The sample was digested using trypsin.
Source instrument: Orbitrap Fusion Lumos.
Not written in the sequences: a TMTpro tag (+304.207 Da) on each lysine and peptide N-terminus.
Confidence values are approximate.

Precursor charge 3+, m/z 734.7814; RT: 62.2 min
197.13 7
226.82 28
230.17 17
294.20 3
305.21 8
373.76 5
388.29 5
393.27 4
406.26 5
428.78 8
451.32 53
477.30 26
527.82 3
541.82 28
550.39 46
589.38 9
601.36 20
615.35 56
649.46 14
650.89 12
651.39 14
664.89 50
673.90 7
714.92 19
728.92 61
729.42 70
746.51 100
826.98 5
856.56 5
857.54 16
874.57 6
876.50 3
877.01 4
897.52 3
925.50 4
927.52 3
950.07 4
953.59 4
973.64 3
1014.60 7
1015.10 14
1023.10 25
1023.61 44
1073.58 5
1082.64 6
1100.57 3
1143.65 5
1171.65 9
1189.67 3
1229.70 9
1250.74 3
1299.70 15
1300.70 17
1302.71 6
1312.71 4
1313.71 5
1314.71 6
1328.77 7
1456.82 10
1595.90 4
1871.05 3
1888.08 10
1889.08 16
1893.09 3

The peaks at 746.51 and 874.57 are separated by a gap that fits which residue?
The step is 128.06; glutamine (Q) has residue mass 128.06 and matches it.

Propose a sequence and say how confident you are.
TKDQ[+0.9840]FVQPVVK
Reliability: very strong

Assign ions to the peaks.
y4	746.51
b7++ isotope	729.42
b7++	728.92
b5++	615.35
y1	451.32
b6++	664.89
y2	550.39
b4++	541.82
b3++	477.30
y5-NH3	857.54
y3	649.46
b7	1456.82
b5	1229.70
whole tag	305.21
b6	1328.77
internal PV	197.13
b4	1082.64
y5	874.57
b1	406.26
b9++	826.98
y4++	373.76
b3	953.59
b10++ isotope	877.01
y6	973.64
b10++	876.50

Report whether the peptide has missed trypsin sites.
1 missed, following K2.

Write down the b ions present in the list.
b1, b3, b4, b5, b6, b7, b9 and b10.

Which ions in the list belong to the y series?
y1, y2, y3, y4, y5 and y6.

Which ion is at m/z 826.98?
The ion b9++ accounts for m/z 826.98: the first 9 residues (TKDQFVQPV), charge 2+.